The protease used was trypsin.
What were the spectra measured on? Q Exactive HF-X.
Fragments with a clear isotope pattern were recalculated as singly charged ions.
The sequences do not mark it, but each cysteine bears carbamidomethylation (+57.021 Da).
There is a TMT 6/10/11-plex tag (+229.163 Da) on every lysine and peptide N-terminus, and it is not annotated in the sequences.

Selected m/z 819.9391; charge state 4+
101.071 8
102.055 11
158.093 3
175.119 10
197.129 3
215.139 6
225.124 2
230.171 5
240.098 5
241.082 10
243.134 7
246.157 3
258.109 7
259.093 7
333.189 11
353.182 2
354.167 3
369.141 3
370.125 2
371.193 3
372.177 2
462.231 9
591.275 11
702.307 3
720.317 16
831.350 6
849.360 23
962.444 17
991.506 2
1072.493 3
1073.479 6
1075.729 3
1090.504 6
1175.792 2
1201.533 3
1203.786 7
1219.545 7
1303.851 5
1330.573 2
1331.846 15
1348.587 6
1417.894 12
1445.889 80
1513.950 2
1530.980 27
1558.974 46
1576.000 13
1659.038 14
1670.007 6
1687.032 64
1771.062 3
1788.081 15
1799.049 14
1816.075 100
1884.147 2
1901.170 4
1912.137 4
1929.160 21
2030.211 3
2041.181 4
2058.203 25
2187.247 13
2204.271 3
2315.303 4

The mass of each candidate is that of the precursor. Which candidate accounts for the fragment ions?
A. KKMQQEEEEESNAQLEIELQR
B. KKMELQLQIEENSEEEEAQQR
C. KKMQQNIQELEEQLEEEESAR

The answer is C, KKMQQNIQELEEQLEEEESAR. b and y ions matched: 4 for A, 8 for B and 22 for C.

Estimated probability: 99%
Peak assignments: [(101.071, "imm Q"), (102.055, "imm E"), (158.093, "y1-NH3"), (175.119, "y1"), (215.139, "int(EL-CO)"), (225.124, "int(EL-H2O)"), (230.171, "cleaved tag"), (240.098, "int(QE-H2O)"), (241.082, "int(EE-H2O)"), (243.134, "int(EL)"), (246.157, "y2"), (258.109, "int(QE)"), (259.093, "int(EE)"), (333.189, "y3"), (353.182, "int(IQE-H2O)"), (354.167, "int(ELE-H2O)"), (371.193, "int(IQE)"), (372.177, "int(ELE)"), (462.231, "y4"), (591.275, "y5"), (702.307, "y6-H2O"), (720.317, "y6"), (831.350, "y7-H2O"), (849.360, "y7"), (962.444, "y8"), (1072.493, "y9-H2O"), (1073.479, "y9-NH3"), (1075.729, "b3"), (1090.504, "y9"), (1175.792, "a4"), (1201.533, "y10-H2O"), (1203.786, "b4"), (1219.545, "y10"), (1303.851, "a5"), (1330.573, "y11-H2O"), (1331.846, "b5"), (1348.587, "y11"), (1417.894, "a6"), (1445.889, "b6"), (1530.980, "a7"), (1558.974, "b7"), (1659.038, "a8"), (1670.007, "b8-NH3"), (1687.032, "b8"), (1788.081, "a9"), (1799.049, "b9-NH3"), (1816.075, "b9"), (1901.170, "a10"), (1912.137, "b10-NH3"), (1929.160, "b10"), (2030.211, "a11"), (2041.181, "b11-NH3"), (2058.203, "b11"), (2187.247, "b12"), (2315.303, "b13")]